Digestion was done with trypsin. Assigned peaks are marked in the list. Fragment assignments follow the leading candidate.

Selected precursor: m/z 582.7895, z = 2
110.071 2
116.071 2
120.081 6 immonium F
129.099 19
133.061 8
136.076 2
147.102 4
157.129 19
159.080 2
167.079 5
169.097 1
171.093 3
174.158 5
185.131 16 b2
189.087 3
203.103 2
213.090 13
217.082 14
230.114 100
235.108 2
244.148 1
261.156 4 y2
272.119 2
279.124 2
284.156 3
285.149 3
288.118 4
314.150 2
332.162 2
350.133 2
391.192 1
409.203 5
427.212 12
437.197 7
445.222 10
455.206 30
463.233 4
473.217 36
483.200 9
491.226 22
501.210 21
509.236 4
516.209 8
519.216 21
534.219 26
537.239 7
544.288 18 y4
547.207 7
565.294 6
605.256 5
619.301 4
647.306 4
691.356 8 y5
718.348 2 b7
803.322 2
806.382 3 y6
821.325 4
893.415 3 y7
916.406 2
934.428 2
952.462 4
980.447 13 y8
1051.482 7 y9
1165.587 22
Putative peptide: LASSDFPWNK
How sure: high, 90%
PTMs: none
Chemical formula: C54H77N13O16
Theoretical neutral mass: 1163.5611 Da
Precursor error: +2.9 ppm
Bond coverage: 8 of 9
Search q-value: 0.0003
Stretches of unproven order: N9-K10